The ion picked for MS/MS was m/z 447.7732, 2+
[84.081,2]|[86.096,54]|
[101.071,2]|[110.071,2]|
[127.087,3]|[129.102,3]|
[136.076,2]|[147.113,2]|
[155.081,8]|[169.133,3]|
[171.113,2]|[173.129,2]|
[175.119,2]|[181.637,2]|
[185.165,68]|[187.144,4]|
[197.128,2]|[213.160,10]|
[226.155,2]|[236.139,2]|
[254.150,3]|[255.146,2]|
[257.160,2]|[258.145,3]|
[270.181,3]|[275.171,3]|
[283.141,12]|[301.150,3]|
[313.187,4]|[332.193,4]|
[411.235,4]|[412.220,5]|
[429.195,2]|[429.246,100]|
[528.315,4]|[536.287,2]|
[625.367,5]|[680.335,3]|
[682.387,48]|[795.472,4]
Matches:
1. VIGPVPGQK, probability 99%
Error: -1.8 ppm | Backbone bonds with an ion: 8 of 8 | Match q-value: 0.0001 | Measured neutral mass: 893.532 Da | Specificity: one end was not made by the enzyme
What each peak is:
m/z 84.08: imm. K-NH3
m/z 86.10: imm. L/I
m/z 101.07: imm. Q
m/z 127.09: internal GP-CO
m/z 129.10: y1-H2O
m/z 147.11: y1
m/z 155.08: internal GP
m/z 169.13: internal PV-CO
m/z 171.11: internal IG
m/z 185.17: a2
m/z 197.13: internal PV
m/z 213.16: b2
m/z 254.15: internal GPV
m/z 257.16: y2-H2O
m/z 258.15: y2-NH3
m/z 270.18: b3
m/z 275.17: y2
m/z 283.14: internal PGQ
m/z 313.19: y6++
m/z 332.19: y3
m/z 411.24: y4-H2O
m/z 412.22: y4-NH3
m/z 429.25: y4
m/z 528.32: y5
m/z 625.37: y6
m/z 682.39: y7
m/z 795.47: y8

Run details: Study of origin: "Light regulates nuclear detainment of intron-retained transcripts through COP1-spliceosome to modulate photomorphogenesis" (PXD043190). The sample was sourced from Arabidopsis thaliana. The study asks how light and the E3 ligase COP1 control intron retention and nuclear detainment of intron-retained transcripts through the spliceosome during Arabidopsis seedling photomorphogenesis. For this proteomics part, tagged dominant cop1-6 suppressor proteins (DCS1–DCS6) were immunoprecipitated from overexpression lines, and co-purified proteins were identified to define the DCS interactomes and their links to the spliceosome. Conditions of this sample: genotype: DCS1 overexpression (YFP tag); treatment: immunoprecipitation bait DCS1 (YFP tag). Digestion of the proteins employed trypsin. Mass spectrometer Orbitrap Fusion, fragmentation HCD.